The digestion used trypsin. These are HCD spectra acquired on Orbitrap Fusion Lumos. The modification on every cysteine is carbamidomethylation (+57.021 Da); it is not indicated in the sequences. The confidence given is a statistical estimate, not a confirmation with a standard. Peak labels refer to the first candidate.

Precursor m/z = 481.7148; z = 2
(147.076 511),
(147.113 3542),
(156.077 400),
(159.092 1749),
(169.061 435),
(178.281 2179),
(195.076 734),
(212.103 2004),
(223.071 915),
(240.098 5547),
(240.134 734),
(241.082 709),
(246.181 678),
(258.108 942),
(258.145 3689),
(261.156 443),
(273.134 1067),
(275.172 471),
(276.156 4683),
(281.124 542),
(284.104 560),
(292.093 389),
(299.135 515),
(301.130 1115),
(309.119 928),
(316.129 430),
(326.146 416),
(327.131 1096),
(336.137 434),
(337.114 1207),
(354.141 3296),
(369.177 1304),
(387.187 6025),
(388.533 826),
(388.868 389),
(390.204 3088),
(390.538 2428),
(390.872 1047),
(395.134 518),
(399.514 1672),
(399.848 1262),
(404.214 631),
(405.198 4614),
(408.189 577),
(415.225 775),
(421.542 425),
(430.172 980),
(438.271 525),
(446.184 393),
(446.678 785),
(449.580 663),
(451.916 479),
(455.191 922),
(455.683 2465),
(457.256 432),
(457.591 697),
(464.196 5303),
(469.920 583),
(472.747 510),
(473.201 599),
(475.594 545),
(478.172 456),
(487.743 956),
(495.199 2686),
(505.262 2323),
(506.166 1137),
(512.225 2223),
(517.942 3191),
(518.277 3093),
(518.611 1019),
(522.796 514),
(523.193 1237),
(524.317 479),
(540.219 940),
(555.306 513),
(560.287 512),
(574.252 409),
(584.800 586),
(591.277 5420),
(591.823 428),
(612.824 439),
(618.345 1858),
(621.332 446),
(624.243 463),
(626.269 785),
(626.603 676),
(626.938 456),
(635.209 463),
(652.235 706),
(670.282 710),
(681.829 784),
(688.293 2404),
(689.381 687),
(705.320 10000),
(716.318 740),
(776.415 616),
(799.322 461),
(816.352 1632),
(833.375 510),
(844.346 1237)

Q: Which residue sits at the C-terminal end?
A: Lysine, written K.

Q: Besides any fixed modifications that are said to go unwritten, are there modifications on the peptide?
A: No, none to report.

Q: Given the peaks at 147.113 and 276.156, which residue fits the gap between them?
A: The separation is 129.043, consistent with glutamate (E) at residue mass 129.043.

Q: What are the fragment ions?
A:
  705.32 y5
  387.19 y3-H2O
  240.10 b2-H2O
  591.28 y4
  276.16 y2
  405.20 y3
  258.15 y2-H2O
  147.11 y1
  354.14 b3-H2O
  688.29 y5-NH3
  159.09 W immonium
  816.35 y6-NH3
  301.13 int NW
  273.13 int NW-CO
  430.17 int NWE
  258.11 b2
  540.22 b4-H2O
  241.08 b2-NH3
  473.20 prec-NH3++
  408.19 y6-H2O++
  833.38 y6
  316.13 int WE
  574.25 y4-NH3

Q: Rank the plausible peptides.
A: EQNWEEK
Confidence in the match: confident

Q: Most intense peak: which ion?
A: The peak at m/z 705.320 belongs to y5, i.e. the last 5 residues (NWEEK), charge 1+.